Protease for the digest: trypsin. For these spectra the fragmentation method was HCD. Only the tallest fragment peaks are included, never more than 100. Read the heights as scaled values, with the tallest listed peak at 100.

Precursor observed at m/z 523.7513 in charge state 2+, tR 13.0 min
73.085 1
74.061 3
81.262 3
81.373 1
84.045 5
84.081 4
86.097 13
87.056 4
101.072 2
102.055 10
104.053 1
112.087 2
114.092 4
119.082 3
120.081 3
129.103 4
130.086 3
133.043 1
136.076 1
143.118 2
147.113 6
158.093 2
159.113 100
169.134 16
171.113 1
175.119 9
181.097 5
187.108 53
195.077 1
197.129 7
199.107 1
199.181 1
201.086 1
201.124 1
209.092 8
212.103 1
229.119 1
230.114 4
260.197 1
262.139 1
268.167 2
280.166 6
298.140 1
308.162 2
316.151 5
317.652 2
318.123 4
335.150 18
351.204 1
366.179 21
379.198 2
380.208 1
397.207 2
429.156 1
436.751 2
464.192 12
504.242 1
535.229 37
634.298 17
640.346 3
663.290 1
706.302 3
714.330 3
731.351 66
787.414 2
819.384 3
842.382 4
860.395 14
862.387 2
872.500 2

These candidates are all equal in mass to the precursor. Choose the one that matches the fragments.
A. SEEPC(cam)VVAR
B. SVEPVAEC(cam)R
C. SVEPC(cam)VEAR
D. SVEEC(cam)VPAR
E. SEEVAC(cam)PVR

B (SVEPVAEC(cam)R).

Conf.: 0.99
What each peak is:
y1 175.119
y2 335.150
y3 464.192
y4 535.229
y5 634.298
y5++ 317.652
y6 731.351
y6++ 366.179
y7 860.395
b2 187.108
b3 316.151
y1-NH3 158.093
y2-NH3 318.123
y6-NH3 714.330
y7-H2O 842.382
b3-H2O 298.140
a2 159.113
int. VA-CO 143.118
int. PV-CO 169.134
int. VA 171.113
int. PV 197.129
int. AE 201.086
int. VE-CO 201.124
int. VE 229.119
int. PVA 268.167
int. EPVA 397.207
immonium E-H2O 84.045
immonium E 102.055
immonium R-NH3 112.087
immonium C(cam) 133.043